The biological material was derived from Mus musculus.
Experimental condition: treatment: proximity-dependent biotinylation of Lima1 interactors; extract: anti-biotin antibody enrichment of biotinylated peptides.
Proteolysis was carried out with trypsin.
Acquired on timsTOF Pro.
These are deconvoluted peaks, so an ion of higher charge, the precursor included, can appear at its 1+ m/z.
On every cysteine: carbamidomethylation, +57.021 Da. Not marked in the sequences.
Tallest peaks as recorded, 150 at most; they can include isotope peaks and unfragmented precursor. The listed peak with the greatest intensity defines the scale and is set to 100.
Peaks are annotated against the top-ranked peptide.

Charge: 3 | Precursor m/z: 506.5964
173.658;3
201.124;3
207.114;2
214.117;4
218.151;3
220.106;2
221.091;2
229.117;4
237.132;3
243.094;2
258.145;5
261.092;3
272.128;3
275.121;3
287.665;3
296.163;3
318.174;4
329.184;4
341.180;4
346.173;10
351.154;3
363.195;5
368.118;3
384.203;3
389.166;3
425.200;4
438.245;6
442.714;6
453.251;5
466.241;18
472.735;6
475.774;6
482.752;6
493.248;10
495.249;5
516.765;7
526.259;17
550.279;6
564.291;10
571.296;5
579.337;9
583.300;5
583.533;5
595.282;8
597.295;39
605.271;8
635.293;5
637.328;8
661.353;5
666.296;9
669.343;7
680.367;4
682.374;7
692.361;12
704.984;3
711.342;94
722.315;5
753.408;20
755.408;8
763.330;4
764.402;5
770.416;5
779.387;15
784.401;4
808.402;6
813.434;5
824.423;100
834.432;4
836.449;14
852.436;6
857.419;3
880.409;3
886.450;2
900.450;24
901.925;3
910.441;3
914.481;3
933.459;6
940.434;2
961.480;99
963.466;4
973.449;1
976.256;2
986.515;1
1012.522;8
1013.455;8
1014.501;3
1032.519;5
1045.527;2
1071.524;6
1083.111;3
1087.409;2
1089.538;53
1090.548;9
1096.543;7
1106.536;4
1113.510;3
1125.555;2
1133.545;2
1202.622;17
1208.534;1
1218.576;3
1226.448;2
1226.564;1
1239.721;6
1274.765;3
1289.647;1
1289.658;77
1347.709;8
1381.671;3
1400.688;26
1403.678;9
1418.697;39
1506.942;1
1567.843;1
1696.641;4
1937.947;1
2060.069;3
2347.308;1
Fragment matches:
| m/z | ion |
|---|---|
| 363.195 | y3 |
| 526.259 | y4 |
| 597.295 | y5 |
| 711.342 | y6 |
| 824.423 | y7 |
| 961.480 | y8 |
| 1032.519 | y9 |
| 516.765 | y9++ |
| 1089.538 | y10 |
| 1202.622 | y11 |
| 1289.658 | y12 |
| 1418.697 | y13 |
| 229.117 | b2 |
| 346.173 | y3-NH3 |
| 472.735 | y8-NH3++ |
| 1014.501 | y9-H2O |
| 1071.524 | y10-H2O |
| 1400.688 | y13-H2O |
| 201.124 | a2 |
| 258.145 | SIG internal |
| 1090.548 | y10 M+1 |
ID: VESIGAHLNAYSTR, almost certain
Modified residues: none | Monoisotopic mass: 1516.7634 Da | Precursor error: +2.6 ppm | Intensity explained: 56% | Peptide ends: one end was not made by the enzyme